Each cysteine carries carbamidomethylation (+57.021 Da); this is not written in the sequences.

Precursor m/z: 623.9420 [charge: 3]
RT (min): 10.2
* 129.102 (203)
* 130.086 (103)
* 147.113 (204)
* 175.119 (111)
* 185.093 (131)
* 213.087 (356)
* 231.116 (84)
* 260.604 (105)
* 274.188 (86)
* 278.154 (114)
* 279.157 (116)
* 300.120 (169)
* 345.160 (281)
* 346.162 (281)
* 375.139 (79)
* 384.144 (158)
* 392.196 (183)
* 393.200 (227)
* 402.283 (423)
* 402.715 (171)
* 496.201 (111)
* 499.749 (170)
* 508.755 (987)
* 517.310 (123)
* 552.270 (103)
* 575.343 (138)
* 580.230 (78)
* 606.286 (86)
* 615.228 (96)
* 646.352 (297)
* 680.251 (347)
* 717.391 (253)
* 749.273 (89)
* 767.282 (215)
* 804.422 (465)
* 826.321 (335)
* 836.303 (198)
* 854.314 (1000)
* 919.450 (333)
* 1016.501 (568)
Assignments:
129.102: y1-H2O
130.086: y1-NH3
147.113: y1
185.093: int(SP)
213.087: int(PD)
300.120: int(SPD)
402.283: y3
402.715: y7++
499.749: y9-H2O++
508.755: y9++
517.310: y4
552.270: y10++
615.228: int(PDSAED)
646.352: y5
717.391: y6
804.422: y7
919.450: y8
1016.501: y9
Proposed peptide: [+42.0106]-YAKCDSSPDSAEDVRK
Estimated probability: 90%
Close rivals: n/a
PTMs: acetylation on the N-terminus | Chemical formula: C76H120N22O31S | Theoretical neutral mass: 1868.8211 Da | Mass error: -9.0 ppm | Matched intensity: 54% | Backbone bonds with an ion: 9 of 15 | Protein's organism: Homo sapiens | Precursor neutral mass: 1868.804 Da | Residues whose order the peaks leave open: Y1-S6, V14-R15

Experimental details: Sampled organism(s): Homo sapiens. Sample conditions: material: blood plasma; clinical group: obesity; extract: undepleted plasma digest. Fragmentation: HCD.